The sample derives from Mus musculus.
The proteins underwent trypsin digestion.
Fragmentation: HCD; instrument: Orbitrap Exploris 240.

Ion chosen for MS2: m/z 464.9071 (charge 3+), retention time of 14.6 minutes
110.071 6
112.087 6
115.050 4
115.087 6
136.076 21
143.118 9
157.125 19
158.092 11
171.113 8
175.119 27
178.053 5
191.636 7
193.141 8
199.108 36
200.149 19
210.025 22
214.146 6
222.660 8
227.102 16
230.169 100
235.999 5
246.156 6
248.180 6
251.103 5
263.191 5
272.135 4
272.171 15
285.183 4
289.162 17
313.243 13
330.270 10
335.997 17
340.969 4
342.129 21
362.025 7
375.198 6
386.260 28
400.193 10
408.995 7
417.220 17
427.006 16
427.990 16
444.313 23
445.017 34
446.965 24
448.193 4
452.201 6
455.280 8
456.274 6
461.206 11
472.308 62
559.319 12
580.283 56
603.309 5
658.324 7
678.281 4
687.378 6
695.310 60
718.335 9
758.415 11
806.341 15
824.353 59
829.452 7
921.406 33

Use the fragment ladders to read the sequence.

For precursor m/z 464.9071 and charge 3+: neutral mass 1391.699 Da.

y ladder as read from the C-terminus, with water plus a proton (19.018) as the base:
y1 175.119: +156.101 = R
y ion 289.162: +114.043 = maybe N, or G + G
y ion 417.220: +128.058 = Q
y ion 580.283: +163.063 = Y
y ion 695.310: +115.027 = D
y ion 824.353: +129.043 = E
y ion 921.406: +97.053 = P
What is left from the last y ion to MH+: 471.30 = a gap that may be K(+229.16) + N (this step gives no order)

Partial sequence: {471.30}PEDYQ{114.043}R.

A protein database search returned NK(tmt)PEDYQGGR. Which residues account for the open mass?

NK(tmt) weighs 471.301, for the gap of 471.30.
GG weighs 114.043, for the gap of 114.043.
The peptide's calculated mass is 1391.700 Da.

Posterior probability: 99%
Fragment ions: 230.169 cleaved tag | 472.308 b2 | 695.310 y6 | 824.353 y7 | 580.283 y5 | 199.108 PE-CO internal | 921.406 y8 | 175.119 y1 | 444.313 a2 | 136.076 imm Y | 342.129 PED internal | 289.162 y3 | 417.220 y4 | 227.102 PE internal | 806.341 y7-H2O | 461.206 y8++ | 158.092 y1-NH3 | 400.193 y4-NH3 | 455.280 b2-NH3 | 112.087 imm R-NH3 | 452.201 y8-H2O++ | 115.050 GG internal | 272.135 y3-NH3 | 285.183 b3++ | 678.281 y6-NH3